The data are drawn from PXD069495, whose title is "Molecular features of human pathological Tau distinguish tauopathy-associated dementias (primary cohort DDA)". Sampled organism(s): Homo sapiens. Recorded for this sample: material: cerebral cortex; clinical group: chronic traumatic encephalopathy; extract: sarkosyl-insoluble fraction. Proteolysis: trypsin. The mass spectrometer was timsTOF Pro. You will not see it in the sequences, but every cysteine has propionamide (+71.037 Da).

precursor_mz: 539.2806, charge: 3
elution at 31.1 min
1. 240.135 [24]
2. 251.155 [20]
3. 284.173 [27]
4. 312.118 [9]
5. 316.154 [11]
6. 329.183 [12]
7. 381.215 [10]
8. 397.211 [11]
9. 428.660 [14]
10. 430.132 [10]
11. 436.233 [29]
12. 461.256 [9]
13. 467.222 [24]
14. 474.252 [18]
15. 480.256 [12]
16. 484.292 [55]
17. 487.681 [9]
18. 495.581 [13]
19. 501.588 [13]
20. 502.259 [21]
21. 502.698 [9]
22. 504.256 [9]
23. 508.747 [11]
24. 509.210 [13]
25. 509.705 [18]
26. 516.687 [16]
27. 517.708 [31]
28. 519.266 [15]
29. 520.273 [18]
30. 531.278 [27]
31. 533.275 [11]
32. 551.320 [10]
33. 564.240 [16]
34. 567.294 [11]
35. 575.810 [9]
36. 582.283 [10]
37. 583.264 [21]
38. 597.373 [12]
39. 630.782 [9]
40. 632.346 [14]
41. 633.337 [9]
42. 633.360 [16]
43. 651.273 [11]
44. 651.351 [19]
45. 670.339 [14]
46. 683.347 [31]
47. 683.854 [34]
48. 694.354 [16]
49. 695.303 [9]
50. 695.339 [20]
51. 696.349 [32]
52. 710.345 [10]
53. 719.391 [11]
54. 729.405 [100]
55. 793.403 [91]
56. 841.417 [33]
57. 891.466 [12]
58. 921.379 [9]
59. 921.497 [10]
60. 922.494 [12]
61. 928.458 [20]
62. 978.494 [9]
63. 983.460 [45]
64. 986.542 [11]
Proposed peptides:
* LHSEVEKPLM(+15.99)NFR	secure, 99%
Molecular formula: C71H114N20O21S
Monoisotopic mass: 1614.8188 Da
Intensity explained: 42%
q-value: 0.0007
From protein: Growth arrest-specific protein 7 (GAS7, O60861)
Residues: 296-308
Species: Homo sapiens
Peak annotations:
| m/z | ion |
|---|---|
| 729.405 | y6-CH4SO |
| 793.403 | y6 |
| 683.854 | y11++ isotope |
| 696.349 | y5 |
| 683.347 | y11++ |
| 436.233 | y3 |
| 467.222 | b4 |
| 583.264 | y4 |
| 695.339 | b6 |
| 251.155 | b2 |
| 651.351 | y11-CH4SO++ |
| 519.266 | y4-CH4SO |
| 501.588 | y12+++ |
| 316.154 | internal SEV |
| 397.211 | y6++ |
| 986.542 | y8-CH4SO |
| 533.275 | parent-H2O+++ |
| 582.283 | b10-NH3++ |
| 921.497 | y7 |
| 461.256 | y7++ |